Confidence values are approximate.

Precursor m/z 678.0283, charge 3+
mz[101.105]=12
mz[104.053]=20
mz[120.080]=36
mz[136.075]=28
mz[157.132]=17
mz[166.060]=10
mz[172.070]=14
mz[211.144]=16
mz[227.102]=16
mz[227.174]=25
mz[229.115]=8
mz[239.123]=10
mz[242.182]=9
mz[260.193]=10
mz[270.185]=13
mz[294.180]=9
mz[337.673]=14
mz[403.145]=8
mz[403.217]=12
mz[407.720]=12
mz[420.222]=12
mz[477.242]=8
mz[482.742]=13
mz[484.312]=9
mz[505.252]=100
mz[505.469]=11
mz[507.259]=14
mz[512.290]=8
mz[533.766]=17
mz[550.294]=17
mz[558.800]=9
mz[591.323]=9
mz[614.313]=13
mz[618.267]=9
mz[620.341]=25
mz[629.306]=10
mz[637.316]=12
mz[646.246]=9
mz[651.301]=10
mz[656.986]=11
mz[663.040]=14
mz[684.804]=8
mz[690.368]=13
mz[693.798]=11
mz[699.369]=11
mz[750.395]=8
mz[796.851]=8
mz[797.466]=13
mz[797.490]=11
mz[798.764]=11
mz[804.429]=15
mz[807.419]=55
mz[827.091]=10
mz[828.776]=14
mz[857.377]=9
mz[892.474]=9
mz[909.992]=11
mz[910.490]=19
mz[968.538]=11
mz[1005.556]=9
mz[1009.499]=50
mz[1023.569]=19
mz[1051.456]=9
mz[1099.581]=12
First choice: ILIDTGEPAIPEYISC(cam)LK
Reliability: probable, 90%
Other contenders: -
Modifications: carbamidomethylation on C16
Formula: C92H150N20O29S
Theoretical neutral mass: 2031.0598 Da
Explained intensity: 33%
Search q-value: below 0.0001
From protein: Endoribonuclease LACTB2 (LACTB2, Q53H82)
Residues: 43-60
Precursor neutral mass: 2031.063 Da
Annotation: 260.19 y2, 420.22 y3, 507.26 y4, 620.34 y5, 1009.50 y8, 505.25 y8(2+), 227.17 b2, 910.49 b9, 1023.57 b10, 892.47 b9-18, 1005.56 b10-18, 403.15 DTGE internal, 136.08 Imm-Y
Another precursor seems to contribute: LKLEAELGNMQGLVEDFK, charge 3, m/z 678.69; its peaks: 294.18 y2, 484.31 b4, 637.32 y5, 807.42 y7, 968.54 b9, 1099.58 b10

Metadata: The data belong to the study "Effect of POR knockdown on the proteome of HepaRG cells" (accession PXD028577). The material is from Homo sapiens. Recorded for this sample: strain: HepaRG; material: differentiated HepaRG cells. The sample was digested using trypsin. The instrument used was 6550 iFunnel Q-TOF LC/MS.